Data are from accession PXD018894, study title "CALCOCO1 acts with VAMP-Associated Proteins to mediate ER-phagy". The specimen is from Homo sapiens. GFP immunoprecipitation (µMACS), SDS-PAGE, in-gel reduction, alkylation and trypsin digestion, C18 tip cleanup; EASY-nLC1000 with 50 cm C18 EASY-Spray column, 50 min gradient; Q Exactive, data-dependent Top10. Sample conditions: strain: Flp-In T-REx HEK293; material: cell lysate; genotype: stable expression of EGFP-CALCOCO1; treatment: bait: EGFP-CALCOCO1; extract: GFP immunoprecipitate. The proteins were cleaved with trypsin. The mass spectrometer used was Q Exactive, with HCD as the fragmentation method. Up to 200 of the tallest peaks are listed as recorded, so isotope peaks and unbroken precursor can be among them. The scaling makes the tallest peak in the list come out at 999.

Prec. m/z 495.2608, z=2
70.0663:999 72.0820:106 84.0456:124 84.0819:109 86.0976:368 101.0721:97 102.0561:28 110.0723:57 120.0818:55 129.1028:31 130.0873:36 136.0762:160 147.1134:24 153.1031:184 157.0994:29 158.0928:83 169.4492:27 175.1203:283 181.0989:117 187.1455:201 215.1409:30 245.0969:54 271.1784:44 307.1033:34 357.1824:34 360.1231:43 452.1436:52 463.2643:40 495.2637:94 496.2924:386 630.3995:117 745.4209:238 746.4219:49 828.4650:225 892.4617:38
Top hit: PM[Oxidation]DLQTLR [very high]
Modifications: oxidation on M2
Elemental formula: C41H72N12O14S
Calculated monoisotopic mass: 988.5012 Da
Backbone bonds with an ion: 4 of 7
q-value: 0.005
Peak identities:
70.0663	Imm-P
84.0456	Imm-Q-NH3
86.0976	Imm-L/I
101.0721	Imm-Q
158.0928	y1-NH3
175.1203	y1
181.0989	b2-CH4SO
187.1455	TL-CO internal
215.1409	TL internal
245.0969	b2
271.1784	y2-NH3
360.1231	b3
463.2643	p-CH4SO(2+)
495.2637	p(2+)
630.3995	y5
745.4209	y6
746.4219	y6 M+1
828.4650	y7-CH4SO
892.4617	y7